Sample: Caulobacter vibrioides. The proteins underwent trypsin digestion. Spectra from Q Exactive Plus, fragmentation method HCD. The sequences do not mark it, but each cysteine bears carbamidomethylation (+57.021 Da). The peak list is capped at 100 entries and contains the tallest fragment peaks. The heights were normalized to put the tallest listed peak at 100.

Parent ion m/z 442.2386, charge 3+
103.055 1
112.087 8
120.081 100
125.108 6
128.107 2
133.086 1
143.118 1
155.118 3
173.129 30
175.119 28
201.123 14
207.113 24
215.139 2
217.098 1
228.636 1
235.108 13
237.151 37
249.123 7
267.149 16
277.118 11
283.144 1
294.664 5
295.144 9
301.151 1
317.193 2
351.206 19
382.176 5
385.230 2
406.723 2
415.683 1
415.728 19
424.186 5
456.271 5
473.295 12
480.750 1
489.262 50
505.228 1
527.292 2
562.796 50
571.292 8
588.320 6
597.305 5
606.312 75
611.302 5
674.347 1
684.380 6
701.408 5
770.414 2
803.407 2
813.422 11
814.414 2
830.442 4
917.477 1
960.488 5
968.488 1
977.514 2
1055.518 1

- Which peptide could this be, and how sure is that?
  LSFFELDAARR [almost certain, 99%]

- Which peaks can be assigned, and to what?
  imm. R-17 (112.087), imm. F (120.081), a2 (173.129), y1 (175.119), b2 (201.123), int(SF-28) (207.113), int(SF-18) (217.098), y4-17^2 (228.636), int(SF) (235.108), y4^2 (237.151), int(FE-28) (249.123), int(FF-28) (267.149), int(FE) (277.118), y5^2 (294.664), int(FF) (295.144), y6^2 (351.206), int(SFF) (382.176), y3-17 (385.230), y7-18^2 (406.723), y7^2 (415.728), int(FFE) (424.186), y4-17 (456.271), y4 (473.295), y8-17^2 (480.750), y8^2 (489.262), int(FELD) (505.228), y9^2 (562.796), y5-17 (571.292), y5 (588.320), y10-18^2 (597.305), y10^2 (606.312), y6-17 (684.380), y6 (701.408), y7-17 (813.422), y7 (830.442), y8-17 (960.488), y8 (977.514)

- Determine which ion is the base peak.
  m/z: 120.081 | Ion: imm. F | Description: the immonium ion of phenylalanine